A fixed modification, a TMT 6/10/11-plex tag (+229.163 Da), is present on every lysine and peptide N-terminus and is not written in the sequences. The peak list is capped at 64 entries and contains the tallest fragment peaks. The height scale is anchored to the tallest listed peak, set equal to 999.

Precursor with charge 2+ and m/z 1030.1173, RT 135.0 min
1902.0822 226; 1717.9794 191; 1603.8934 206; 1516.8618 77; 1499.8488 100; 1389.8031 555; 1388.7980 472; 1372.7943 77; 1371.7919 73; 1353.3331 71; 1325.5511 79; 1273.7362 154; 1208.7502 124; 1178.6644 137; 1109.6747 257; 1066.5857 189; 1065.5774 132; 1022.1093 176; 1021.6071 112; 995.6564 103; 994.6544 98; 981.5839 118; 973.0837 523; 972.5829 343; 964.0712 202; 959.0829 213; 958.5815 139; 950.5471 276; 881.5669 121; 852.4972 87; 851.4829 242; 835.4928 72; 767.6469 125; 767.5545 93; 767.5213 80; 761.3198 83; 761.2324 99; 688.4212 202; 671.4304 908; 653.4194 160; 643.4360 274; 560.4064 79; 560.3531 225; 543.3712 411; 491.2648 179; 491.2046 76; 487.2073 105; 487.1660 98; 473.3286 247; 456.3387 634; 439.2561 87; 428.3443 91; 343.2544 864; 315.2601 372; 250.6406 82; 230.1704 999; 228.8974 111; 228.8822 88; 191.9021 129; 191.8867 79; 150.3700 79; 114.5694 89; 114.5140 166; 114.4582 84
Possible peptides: {"IISQPIIDVYQSKP": "99%"}
Elemental formula: C90[13C]8H161N19[15N]2O26 | Theoretical neutral mass: 2058.2131 Da | Error: +3.4 ppm | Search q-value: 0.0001 | From protein: UPF0342 protein BWR10_08440 (BWR10_08440, A0A0D6UEF9) | Protein positions: 102-115 | Protein's organism: Lacticaseibacillus rhamnosus
Labelled peaks:
230.1704  whole tag
315.2601  a1
343.2544  b1
428.3443  a2
439.2561  int. PIID
456.3387  b2
473.3286  y2
543.3712  b3
643.4360  a4
653.4194  b4-H2O
671.4304  b4
688.4212  y4
851.4829  y5
881.5669  b6
950.5471  y6
964.0712  b13-NH3^2+
972.5829  b13^2+
973.0837  b13^2+ isotope
994.6544  b7
995.6564  b7 isotope
1021.6071  precursor-NH3^2+
1022.1093  precursor-NH3^2+ isotope
1065.5774  y7
1109.6747  b8
1178.6644  y8
1208.7502  b9
1273.7362  y9-H2O
1388.7980  y10
1389.8031  y10 isotope
1516.8618  y11
1603.8934  y12

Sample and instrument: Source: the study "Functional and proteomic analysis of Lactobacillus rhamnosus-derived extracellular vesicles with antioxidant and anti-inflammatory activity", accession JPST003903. The sample material stems from Lacticaseibacillus rhamnosus. Conditions of this sample: strain: BS-Pro-8 (KCTC 15876BP); material: bacterial vesicles (extracellular vesicles and cell-derived vesicles, pooled); method: TMT 6-plex, nano-LC C18, Orbitrap Exploris 480; tmt channels: extracellular vesicles and cell-derived vesicles. Digested with trypsin. Precursors were fragmented using HCD.